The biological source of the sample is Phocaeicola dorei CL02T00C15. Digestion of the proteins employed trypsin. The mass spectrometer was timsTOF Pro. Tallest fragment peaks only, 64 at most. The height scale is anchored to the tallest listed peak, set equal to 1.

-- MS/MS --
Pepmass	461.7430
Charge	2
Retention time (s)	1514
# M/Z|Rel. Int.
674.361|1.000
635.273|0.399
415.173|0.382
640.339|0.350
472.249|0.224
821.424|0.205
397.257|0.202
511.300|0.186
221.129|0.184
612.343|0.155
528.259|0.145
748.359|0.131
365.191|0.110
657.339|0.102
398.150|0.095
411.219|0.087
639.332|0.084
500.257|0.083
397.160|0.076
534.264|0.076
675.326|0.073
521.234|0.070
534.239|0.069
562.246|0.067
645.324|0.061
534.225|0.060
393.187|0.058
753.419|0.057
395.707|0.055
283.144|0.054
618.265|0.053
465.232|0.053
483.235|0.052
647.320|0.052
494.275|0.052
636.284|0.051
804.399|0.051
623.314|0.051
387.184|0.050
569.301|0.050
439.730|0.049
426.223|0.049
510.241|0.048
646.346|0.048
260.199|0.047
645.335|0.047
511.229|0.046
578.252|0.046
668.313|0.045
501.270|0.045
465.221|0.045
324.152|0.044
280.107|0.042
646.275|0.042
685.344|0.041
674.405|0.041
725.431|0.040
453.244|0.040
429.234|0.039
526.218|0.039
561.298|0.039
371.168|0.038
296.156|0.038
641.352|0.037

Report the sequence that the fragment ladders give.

Given a precursor m/z of 461.7430 and a charge of 2+, the neutral mass equals 921.471 Da.

y ladder from the C-terminus, baseline water + proton = 19.018:
y2 260.199: +241.181 = a mass that would fit K + L/I
y3 397.257: +137.058 = H
y4 511.300: +114.043 = N
y5 674.361: +163.061 = Y
y6 821.424: +147.063 = F
Spacing between the final y ion and MH+: 101.05 = T

Partial sequence: TFYNH<241.181>.

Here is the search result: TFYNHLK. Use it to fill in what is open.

Gap 241.181 -> LK (241.179)
Calculated mass 921.471 Da; observed 921.471 Da.

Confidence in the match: 99%
What each peak is: 260.199 y2, 397.257 y3, 511.300 y4, 674.361 y5, 821.424 y6, 411.219 y6^2, 494.275 y4-NH3, 657.339 y5-NH3, 804.399 y6-NH3, 221.129 a2, 365.191 int NHL, 415.173 int YNH, 528.259 int YNHL